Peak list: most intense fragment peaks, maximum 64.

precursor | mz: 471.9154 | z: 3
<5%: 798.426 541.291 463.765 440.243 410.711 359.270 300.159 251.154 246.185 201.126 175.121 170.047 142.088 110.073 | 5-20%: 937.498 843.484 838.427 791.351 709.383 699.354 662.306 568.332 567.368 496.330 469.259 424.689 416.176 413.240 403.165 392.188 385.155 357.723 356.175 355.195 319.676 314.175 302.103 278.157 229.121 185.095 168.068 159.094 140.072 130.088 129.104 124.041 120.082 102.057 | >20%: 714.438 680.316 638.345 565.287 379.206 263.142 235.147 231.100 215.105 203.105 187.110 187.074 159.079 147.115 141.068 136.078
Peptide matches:
* DVVYVEAPTGHAR - 99%
Share of listed intensity explained: 23% | Cleavages seen: 9 of 12 | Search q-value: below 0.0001 | Source protein: Isoleucine--tRNA ligase (ileS, A0AB35FYW9) | Position in protein: 728-740 | Taxon: Leuconostoc gelidum | Measured neutral mass: 1412.724 Da | Order not shown by the fragments: D1-V2, G10-A12
Fragment annotation: immonium E (102.06), immonium H (110.07), immonium Y (136.08), y1 (175.12), a2 (187.11), b2 (215.11), int(VEA) (300.16), b3 (314.18), y6^2 (319.68), y7^2 (355.20), int(YVE) (392.19), y8-H2O^2 (410.71), y4 (440.24), y5 (541.29), y6 (638.35), y7 (709.38), y8 (838.43), y9 (937.50)

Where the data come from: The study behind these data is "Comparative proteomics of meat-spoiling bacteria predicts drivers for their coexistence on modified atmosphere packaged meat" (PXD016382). Sample details: material: bacterial cells; medium: meat simulation medium; time: exponential growth phase. The digestion used trypsin. Run on Q Exactive HF-X, fragmented with HCD.